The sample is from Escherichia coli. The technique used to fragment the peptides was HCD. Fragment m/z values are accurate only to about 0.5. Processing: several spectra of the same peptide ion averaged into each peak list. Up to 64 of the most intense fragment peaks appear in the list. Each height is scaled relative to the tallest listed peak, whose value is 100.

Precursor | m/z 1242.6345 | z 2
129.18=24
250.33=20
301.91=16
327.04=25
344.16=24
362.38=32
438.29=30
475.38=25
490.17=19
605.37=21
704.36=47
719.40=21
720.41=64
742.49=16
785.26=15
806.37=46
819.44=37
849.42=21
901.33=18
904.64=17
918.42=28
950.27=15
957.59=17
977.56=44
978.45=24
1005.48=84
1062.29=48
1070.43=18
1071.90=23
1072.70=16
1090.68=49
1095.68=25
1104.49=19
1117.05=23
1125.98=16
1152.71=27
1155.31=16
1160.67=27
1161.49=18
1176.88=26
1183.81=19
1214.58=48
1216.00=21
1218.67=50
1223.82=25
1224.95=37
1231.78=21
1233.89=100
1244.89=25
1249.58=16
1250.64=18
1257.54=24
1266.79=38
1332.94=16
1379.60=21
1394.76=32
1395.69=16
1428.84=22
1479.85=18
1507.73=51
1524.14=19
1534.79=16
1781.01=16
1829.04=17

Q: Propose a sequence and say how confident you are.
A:
#1 KYVVDDEKLQNFSVDTQLQSK (firm, 99%)

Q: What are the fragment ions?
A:
129.18,y1-18
344.16,y3-18
362.38,y3
475.38,y4
490.17,b4
605.37,b5
704.36,y6
720.41,b6
819.44,y7
849.42,b7
918.42,y8
977.56,b8
978.45,b8+i
1005.48,y9
1062.29,b18(2+)
1090.68,b9
1152.71,y10
1218.67,b10
1233.89,parent-18(2+)
1249.58,y11-17
1266.79,y11
1332.94,b11
1394.76,y12
1395.69,y12+i
1479.85,b12
1507.73,y13
1781.01,b15

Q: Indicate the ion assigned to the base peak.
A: The ion parent-18(2+) accounts for m/z 1233.89: the whole peptide after loss of water.

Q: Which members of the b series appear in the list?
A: b4, b5, b6, b7, b8, b9, b10, b11, b12, b15 and b18.